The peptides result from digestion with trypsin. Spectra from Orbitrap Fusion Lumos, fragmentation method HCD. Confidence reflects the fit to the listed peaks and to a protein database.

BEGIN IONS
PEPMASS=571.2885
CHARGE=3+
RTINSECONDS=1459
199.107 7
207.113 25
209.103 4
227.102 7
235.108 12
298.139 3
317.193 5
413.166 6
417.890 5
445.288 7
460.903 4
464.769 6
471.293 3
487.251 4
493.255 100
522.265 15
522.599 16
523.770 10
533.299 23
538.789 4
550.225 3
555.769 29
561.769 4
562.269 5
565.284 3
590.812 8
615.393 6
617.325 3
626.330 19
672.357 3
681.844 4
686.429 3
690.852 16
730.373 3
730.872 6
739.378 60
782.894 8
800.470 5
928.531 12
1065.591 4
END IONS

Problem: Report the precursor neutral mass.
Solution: 1710.844 Da, from (m/z − 1.00728) × 3.

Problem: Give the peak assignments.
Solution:
m/z 317.19: y3 +AAR
m/z 445.29: y4 +K
m/z 615.39: y6 +GL
m/z 686.43: y7 +A
m/z 800.47: y8 +N
m/z 928.53: y10 +GA
m/z 464.77: y10²⁺
m/z 1065.59: y11 +H
m/z 533.30: y11²⁺
m/z 590.81: y12²⁺ +D
m/z 626.33: y13²⁺ +A
m/z 690.85: y14²⁺ +E
m/z 460.90: y14³⁺
m/z 739.38: y15²⁺ +P
m/z 493.26: y15³⁺
m/z 782.89: y16²⁺ +S
m/z 522.27: y16³⁺
m/z 235.11: b2 +FS
m/z 617.33: y13-H2O²⁺
m/z 681.84: y14-H2O²⁺
m/z 730.37: y15-H2O²⁺
m/z 730.87: y15-NH3²⁺
m/z 207.11: a2
m/z 565.28: precursor-H2O³⁺
m/z 199.11: internal-PE-CO
m/z 227.10: internal-PE
m/z 298.14: internal-PEA
m/z 413.17: internal-PEAD
m/z 550.23: internal-PEADH
m/z 522.60: y16³⁺ isotope

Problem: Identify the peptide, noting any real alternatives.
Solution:
* FSPEADHGANAGLKAAR	near certain